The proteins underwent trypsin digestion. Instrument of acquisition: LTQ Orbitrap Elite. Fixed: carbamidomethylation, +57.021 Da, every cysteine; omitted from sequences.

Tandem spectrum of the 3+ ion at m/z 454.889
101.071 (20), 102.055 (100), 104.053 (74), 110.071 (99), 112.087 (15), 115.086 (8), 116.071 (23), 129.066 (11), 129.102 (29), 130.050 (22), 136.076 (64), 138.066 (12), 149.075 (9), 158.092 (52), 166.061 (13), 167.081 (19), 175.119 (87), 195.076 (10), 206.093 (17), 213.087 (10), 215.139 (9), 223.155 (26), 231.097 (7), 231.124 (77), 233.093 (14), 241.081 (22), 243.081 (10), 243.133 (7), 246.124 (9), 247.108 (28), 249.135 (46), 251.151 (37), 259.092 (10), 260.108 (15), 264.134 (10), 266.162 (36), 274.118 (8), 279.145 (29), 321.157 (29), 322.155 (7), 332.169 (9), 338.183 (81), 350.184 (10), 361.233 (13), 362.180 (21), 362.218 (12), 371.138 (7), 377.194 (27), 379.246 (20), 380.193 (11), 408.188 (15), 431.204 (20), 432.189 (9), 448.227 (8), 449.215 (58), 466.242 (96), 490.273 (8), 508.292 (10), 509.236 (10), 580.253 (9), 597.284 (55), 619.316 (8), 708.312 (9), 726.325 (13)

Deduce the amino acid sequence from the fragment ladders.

Taking the precursor at m/z 454.889 with its charge of 3+, we get a neutral mass of 1361.645 Da.

y ladder as read from the C-terminus, with water plus a proton (19.018) as the base:
y1 175.119: +156.101 = R
y2 338.183: +163.064 = Y
y3 466.242: +128.059 = Q
y4 597.284: +131.042 = M
y5 726.325: +129.041 = E
The gap from the last y ion to the whole peptide (MH+) is 636.33, which corresponds to residues left unassigned

Take a proton (1.007) as the start and read the b series from the N-terminus:
b2 266.162: +265.155 = possibly H + K
b3 379.246: +113.084 = L/I
b4 508.292: +129.046 = E

Between the cleavages of b 508.292 and y 726.325, by the precursor mass: 129.04 = E

So far the sequence reads {265.155}LEEEMQYR, with masses in place of the unread parts. Read L as L or I.

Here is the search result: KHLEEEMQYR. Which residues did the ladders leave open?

KH accounts for the 265.155 gap (calc. 265.154).
Whole peptide: calculated 1361.640 Da, measured 1361.645.

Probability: 99%
Explained peaks: 101.07 Q immonium, 102.06 E immonium, 104.05 M immonium, 110.07 H immonium, 112.09 R-NH3 immonium, 136.08 Y immonium, 158.09 y(1)-NH3, 175.12 y(1), 215.14 int LE-CO, 223.16 int HL-CO, 231.10 int EE-CO, 241.08 int EE-H2O, 243.13 int LE, 249.14 b(2)-NH3, 251.15 int HL, 259.09 int EE, 260.11 int MQ, 266.16 b(2), 321.16 y(2)-NH3, 338.18 y(2), 361.23 b(3)-H2O, 362.18 int HLE-H2O, 362.22 b(3)-NH3, 379.25 b(3), 380.19 int HLE, 449.22 b(7)++, 466.24 y(3), 490.27 b(4)-H2O, 508.29 b(4), 509.24 int HLEE, 580.25 y(4)-NH3, 597.28 y(4), 619.32 b(5)-H2O, 708.31 y(5)-H2O, 726.33 y(5)